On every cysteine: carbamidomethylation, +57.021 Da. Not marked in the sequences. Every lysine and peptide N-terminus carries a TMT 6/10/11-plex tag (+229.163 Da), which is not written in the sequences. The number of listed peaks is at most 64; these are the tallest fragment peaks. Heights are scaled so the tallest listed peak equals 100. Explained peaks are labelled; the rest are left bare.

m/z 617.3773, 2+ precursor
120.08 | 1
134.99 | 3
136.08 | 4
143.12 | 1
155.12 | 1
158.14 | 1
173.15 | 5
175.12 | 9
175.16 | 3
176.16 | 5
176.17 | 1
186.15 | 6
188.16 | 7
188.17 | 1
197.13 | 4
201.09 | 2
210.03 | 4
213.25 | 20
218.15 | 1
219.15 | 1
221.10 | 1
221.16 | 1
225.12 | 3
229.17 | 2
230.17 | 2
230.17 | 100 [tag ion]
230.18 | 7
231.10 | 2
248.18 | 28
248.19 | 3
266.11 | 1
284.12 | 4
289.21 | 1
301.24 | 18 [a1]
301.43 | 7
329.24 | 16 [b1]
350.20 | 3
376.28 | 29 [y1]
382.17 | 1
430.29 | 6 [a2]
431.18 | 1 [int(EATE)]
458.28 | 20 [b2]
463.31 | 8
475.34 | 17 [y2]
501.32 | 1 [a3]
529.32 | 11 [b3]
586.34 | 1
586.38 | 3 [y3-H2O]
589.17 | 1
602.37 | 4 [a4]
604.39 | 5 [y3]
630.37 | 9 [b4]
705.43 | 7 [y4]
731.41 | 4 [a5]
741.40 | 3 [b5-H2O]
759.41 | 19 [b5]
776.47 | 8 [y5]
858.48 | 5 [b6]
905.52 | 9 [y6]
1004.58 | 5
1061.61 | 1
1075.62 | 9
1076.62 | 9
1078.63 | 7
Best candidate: VEATEVK [secure]
Mods: only the fixed ones
Calculated mass: 1232.7382 Da
Matched intensity: 61%
Taxon: Mus musculus
Precursor neutral mass: 1232.740 Da

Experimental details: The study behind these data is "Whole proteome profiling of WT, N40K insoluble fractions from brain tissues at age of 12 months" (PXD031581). The sample is from Mus musculus. Digestion of the proteins employed trypsin. Fragmentation by HCD; spectra measured on Q Exactive HF.